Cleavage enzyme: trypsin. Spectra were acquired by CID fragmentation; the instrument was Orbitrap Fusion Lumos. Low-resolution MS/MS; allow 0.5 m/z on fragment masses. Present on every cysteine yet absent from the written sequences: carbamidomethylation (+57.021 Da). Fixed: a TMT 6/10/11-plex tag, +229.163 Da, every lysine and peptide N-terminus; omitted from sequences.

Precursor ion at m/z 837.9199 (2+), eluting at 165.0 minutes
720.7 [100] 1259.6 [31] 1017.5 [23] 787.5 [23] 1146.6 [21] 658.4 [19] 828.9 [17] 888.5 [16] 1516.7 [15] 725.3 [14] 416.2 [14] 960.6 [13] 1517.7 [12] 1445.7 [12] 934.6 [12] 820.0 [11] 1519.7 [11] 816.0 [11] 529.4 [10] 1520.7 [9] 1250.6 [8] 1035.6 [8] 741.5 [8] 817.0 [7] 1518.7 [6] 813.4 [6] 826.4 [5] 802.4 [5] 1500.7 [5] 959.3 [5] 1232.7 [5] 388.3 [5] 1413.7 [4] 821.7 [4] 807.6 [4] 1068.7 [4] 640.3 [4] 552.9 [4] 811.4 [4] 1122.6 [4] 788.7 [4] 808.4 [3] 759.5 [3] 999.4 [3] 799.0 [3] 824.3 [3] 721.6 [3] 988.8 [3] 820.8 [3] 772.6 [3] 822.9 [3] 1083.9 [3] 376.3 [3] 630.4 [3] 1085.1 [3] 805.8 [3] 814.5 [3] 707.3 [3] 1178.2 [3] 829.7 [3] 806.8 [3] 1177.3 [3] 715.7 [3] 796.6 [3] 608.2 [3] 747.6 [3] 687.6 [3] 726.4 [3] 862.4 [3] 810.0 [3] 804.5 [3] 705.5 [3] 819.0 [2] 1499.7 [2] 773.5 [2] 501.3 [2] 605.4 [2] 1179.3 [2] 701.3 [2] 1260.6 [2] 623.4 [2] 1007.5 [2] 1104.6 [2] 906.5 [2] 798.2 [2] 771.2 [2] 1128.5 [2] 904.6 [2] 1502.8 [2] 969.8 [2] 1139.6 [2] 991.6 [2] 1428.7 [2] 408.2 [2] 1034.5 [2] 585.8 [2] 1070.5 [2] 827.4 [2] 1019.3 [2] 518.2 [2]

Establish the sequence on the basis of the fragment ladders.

Taking the precursor at m/z 837.9199 with its charge of 2+, we get a neutral mass of 1673.825 Da.

For the y series, read from the C-terminus and start from water plus a proton (19.018):
y ion 741.5: +722.5 = a stretch that the mass alone does not identify
y ion 888.5: +147.0 = F
y ion 1017.5: +129.0 = E
y ion 1146.6: +129.1 = E
y ion 1259.6: +113.0 = L/I
Beyond the last y ion, up to the whole peptide (MH+): 415.2 = W with the terminal +229.16

b series, N-terminal end first, starting from the mass of a proton (1.007):
b1 416.2: +415.2 = W with the terminal +229.16
b2 529.4: +113.2 = L/I
b3 658.4: +129.0 = E
b4 787.5: +129.1 = E
b5 934.6: +147.1 = F
b6 1035.6: +101.0 = T
b7 1122.6: +87.0 = S
b8 1250.6: +128.0 = Q
b9 1413.7: +163.1 = Y
b10 1500.7: +87.0 = S
Last b ion to MH+ minus water: 156.1 = R

matched_peptide = WLEEFTSQYSR; calculated_mass = 1673.825 Da. The mass differences alone cannot distinguish L from I.

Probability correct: 99%
Peak annotations: 741.5 y6, 888.5 y7, 1017.5 y8, 1146.6 y9, 1259.6 y10, 416.2 b1, 529.4 b2, 658.4 b3, 787.5 b4, 934.6 b5, 1035.6 b6, 1122.6 b7, 1250.6 b8, 1413.7 b9, 1500.7 b10, 408.2 y3-NH3, 623.4 y5-NH3, 999.4 y8-H2O, 1128.5 y9-H2O, 1104.6 b7-H2O, 1232.7 b8-H2O, 388.3 a1, 501.3 a2, 759.5 a4, 828.9 precursor-H2O^2, 788.7 b4 isotope, 1260.6 y10 isotope